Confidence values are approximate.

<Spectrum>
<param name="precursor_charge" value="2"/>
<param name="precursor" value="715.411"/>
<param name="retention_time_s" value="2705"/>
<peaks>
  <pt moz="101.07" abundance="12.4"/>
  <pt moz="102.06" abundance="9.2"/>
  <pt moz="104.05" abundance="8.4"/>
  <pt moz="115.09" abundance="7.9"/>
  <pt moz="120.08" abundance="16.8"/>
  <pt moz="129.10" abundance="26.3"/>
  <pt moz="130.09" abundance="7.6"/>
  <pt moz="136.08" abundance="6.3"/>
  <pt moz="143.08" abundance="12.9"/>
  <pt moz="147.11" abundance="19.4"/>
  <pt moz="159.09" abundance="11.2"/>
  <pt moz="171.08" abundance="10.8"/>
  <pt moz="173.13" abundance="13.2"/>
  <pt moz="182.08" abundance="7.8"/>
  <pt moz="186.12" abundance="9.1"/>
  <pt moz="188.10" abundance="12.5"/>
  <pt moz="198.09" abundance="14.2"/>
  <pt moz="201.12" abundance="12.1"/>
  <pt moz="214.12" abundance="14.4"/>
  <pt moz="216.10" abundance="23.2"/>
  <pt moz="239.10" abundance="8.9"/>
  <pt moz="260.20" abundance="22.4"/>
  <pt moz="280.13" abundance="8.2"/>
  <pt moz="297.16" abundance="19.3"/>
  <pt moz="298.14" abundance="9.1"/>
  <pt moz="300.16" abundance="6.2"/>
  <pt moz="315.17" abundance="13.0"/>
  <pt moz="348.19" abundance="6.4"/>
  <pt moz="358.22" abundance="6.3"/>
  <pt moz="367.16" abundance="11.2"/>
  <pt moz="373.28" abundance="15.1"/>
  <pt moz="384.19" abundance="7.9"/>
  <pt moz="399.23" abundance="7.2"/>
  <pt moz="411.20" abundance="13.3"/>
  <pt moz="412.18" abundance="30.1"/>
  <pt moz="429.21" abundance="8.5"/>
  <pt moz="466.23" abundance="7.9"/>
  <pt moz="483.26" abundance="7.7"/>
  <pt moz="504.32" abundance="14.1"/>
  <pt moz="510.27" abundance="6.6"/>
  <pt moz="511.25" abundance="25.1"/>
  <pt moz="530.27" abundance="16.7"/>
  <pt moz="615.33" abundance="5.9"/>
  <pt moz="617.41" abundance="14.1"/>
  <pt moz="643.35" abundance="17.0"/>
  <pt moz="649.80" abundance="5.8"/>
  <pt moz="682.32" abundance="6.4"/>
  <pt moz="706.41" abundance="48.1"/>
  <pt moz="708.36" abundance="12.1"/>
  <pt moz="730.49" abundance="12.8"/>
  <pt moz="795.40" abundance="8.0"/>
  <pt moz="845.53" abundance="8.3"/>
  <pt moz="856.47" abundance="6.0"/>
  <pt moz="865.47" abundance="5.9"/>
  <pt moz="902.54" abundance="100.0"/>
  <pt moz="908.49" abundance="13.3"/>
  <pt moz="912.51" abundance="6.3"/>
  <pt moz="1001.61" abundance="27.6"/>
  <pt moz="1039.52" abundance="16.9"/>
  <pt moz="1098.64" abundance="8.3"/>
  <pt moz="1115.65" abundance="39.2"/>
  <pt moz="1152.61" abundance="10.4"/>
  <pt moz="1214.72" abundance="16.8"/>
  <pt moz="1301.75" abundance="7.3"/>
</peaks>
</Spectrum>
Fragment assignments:
147.11 → y1 +K
260.20 → y2 +I
373.28 → y3 +I
504.32 → y4 +M
617.41 → y5 +L
730.49 → y6 +I
902.54 → y8 +GD
1001.61 → y9 +V
1115.65 → y10 +N
1214.72 → y11 +V
1301.75 → y12 +S
216.10 → b2 +QS
315.17 → b3 +V
429.21 → b4 +N
129.10 → y1-H2O
130.09 → y1-NH3
198.09 → b2-H2O
297.16 → b3-H2O
298.14 → b3-NH3
411.20 → b4-H2O
412.18 → b4-NH3
510.27 → b5-H2O
511.25 → b5-NH3
682.32 → b7-H2O
795.40 → b8-H2O
908.49 → b9-H2O
1039.52 → b10-H2O
1152.61 → b11-H2O
101.07 → a1
188.10 → a2
706.41 → p-H2O²⁺
186.12 → internal VN-CO
214.12 → internal VN
358.22 → internal ILM
399.23 → internal GDIL
104.05 → immonium M
Candidate: QSVNVGDILMIIK
How sure: 99%
Bonds covered: 11 of 12
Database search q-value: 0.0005
Protein: Pyruvate carboxylase subunit B (pycB, Q6M0D1)
Residues: 557-569
Neutral mass: 1428.807 Da

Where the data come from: Species listed for the study: Nitratidesulfovibrio vulgaris str. Hildenborough and Methanococcus maripaludis S2. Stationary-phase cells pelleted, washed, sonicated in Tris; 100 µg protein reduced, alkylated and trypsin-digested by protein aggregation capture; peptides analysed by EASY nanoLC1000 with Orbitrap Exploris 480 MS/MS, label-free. The sample: treatment: monoculture; material: whole cells; medium: CCMA medium, anaerobic, 37 °C; time: stationary phase. Protease: trypsin. The mass spectrometer used was Orbitrap Exploris 480, with HCD as the fragmentation method.